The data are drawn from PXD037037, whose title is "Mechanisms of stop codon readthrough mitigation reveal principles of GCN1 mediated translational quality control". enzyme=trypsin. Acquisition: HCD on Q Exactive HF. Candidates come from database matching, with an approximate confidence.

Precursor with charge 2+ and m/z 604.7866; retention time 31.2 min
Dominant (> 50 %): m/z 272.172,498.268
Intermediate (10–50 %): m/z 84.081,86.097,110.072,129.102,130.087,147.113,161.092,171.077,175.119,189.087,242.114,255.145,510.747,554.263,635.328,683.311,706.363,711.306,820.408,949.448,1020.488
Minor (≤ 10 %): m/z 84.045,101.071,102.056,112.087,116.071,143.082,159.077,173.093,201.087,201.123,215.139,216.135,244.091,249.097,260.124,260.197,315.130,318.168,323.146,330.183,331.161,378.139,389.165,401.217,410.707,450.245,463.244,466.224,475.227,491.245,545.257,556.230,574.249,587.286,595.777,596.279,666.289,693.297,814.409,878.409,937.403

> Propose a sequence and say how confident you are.
TSAENAHPEPR (prob. 0.99)

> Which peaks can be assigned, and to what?
m/z 272.172: y2
m/z 498.268: y4
m/z 635.328: y5
m/z 110.072: imm. H
m/z 242.114: b3-H2O
m/z 171.077: b2-H2O
m/z 820.408: y7
m/z 175.119: y1
m/z 189.087: b2
m/z 161.092: a2
m/z 706.363: y6
m/z 510.747: y9^2
m/z 949.448: y8
m/z 1020.488: y9
m/z 554.263: y10^2
m/z 683.311: a7
m/z 711.306: b7
m/z 255.145: y2-NH3
m/z 318.168: y5^2
m/z 574.249: b6
m/z 201.087: int(AE)
m/z 596.279: precursor-NH3^2
m/z 937.403: b9
m/z 410.707: y7^2
m/z 260.124: b3
m/z 159.077: int(SA)
m/z 315.130: int(AEN)
m/z 475.227: y8^2
m/z 244.091: int(EN)
m/z 102.056: imm. E
m/z 389.165: b4
m/z 466.224: y8-H2O^2
m/z 595.777: precursor-H2O^2
m/z 693.297: b7-H2O
m/z 401.217: y3
m/z 112.087: imm. R-NH3
m/z 173.093: int(AE-CO)
m/z 545.257: y10-H2O^2
m/z 84.045: imm. E-H2O
m/z 323.146: int(NAH)

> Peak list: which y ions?
y1, y2, y3, y4, y5, y6, y7, y8, y9 and y10.

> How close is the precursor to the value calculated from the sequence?
The calculated m/z is 604.7864, so the error is +0.4 ppm.

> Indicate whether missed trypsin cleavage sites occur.
No, none.